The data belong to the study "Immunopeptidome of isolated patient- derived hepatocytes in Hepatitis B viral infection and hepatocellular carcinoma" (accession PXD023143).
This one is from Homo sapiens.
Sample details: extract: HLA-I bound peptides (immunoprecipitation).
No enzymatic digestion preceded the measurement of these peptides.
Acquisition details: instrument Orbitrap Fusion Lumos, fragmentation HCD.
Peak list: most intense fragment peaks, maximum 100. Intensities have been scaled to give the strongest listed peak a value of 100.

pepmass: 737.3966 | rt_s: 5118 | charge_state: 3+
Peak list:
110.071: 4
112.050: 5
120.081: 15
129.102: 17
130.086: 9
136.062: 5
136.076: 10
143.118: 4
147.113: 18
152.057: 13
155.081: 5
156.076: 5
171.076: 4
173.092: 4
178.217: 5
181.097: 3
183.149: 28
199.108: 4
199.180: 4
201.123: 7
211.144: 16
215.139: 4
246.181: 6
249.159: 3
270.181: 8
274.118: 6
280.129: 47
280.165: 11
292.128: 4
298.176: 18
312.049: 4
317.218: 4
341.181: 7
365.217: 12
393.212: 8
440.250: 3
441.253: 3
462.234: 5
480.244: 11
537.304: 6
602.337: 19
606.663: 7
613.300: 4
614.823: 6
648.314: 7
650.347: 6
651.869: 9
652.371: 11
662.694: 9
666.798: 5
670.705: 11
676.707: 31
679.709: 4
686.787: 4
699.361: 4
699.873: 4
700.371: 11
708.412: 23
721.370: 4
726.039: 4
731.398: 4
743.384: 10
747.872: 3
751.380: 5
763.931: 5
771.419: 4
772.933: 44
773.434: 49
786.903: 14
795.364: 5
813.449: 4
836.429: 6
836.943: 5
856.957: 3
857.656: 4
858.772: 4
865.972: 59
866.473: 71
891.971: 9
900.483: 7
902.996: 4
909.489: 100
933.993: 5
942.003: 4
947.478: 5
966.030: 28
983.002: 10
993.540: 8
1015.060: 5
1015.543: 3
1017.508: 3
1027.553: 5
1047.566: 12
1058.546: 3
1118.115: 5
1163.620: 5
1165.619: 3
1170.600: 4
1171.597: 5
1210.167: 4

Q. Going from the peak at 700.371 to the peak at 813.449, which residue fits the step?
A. With a residue mass of 113.084, leucine or isoleucine (L/I) matches the gap of 113.078.

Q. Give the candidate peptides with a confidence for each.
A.
* [Gln->pyro-Glu]-QAPLSWELVRPHIYGYAVK 0.99

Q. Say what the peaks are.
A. y1 +K at 147.11 | y2 +V at 246.18 | y3 +A at 317.22 | y5 +GY at 537.30 | y6 +Y at 700.37 | y7 +I at 813.45 | y9 +PH at 1047.57 | y10(2+) +R at 602.34 | y11(2+) +V at 651.87 | y12(2+) +L at 708.41 | y13(2+) +E at 772.93 | y14(2+) +W at 865.97 | y15(2+) +S at 909.49 | y16(2+) +L at 966.03 | y17(3+) +P at 676.71 | b3 +[Gln->pyro-Glu]-QAP at 280.13 | b4 +L at 393.21 | b5 +S at 480.24 | b7 +WE at 795.36 | b10 +LVR at 1163.62 | b12(2+) +PH at 699.36 | b16(2+) at 947.48 | b17(2+) +A at 983.00 | y1-H2O at 129.10 | y1-NH3 at 130.09 | y13-H2O(2+) at 763.93 | y15-H2O(2+) at 900.48 | b5-H2O at 462.23 | b6-H2O at 648.31 | b15-H2O(2+) at 856.96 | a2 at 155.08 | a4 at 365.22 | precursor-H2O(3+) at 731.40 | PL-CO internal at 183.15 | LS internal at 201.12 | PL internal at 211.14 | SW internal at 274.12 | PLS-H2O internal at 280.17 | GYA internal at 292.13 | PLS internal at 298.18 | PLSWE internal at 613.30 | H immonium at 110.07 | Y immonium at 136.08 | y11(2+) isotope at 652.37 | y13(2+) isotope at 773.43 | y14(2+) isotope at 866.47